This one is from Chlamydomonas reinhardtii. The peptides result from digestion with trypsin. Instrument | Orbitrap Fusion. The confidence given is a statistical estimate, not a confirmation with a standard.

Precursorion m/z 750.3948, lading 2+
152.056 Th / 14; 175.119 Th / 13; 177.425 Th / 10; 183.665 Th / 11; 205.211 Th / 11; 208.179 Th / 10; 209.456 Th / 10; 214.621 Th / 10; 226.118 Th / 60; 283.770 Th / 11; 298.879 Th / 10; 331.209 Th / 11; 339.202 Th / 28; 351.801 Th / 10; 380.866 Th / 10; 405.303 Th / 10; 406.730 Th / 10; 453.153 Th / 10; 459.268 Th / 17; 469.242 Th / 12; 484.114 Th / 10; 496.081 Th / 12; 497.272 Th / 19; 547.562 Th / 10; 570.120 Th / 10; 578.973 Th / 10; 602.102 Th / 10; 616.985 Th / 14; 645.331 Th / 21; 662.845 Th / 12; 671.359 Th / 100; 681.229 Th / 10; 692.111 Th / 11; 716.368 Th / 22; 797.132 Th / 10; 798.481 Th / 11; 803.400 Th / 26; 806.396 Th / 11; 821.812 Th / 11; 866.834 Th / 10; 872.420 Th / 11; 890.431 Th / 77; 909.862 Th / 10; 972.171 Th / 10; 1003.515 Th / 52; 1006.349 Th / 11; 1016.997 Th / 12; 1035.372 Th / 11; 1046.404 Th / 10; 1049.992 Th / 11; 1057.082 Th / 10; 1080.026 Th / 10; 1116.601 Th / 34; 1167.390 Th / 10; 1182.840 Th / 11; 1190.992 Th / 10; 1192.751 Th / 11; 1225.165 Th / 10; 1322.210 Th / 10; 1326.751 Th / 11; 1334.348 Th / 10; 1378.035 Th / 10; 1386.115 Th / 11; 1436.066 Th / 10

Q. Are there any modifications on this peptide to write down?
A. No, none to report.

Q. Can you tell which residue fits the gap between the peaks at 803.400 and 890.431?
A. The residue matching the gap of 87.031 is serine (S), residue mass 87.032.

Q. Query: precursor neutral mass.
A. Neutral mass: 1498.775 Da; formula: (m/z − 1.00728) × 2.

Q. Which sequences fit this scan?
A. SAPQLLSSAADGAGVR
Probability correct: 0.99
Close rivals: none found

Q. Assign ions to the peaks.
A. 175.119: y_1, 226.118: PQ internal, 331.209: y_3, 339.202: PQL internal, 459.268: y_5, 497.272: b_5, 645.331: y_7, 662.845: y_14-NH3^2+, 671.359: y_14^2+, 716.368: y_8, 803.400: y_9, 872.420: y_10-H2O, 890.431: y_10, 1003.515: y_11, 1116.601: y_12

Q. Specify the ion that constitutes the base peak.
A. The peak at m/z 671.359 is y_14^2+: the last 14 residues (PQLLSSAADGAGVR), charge 2+.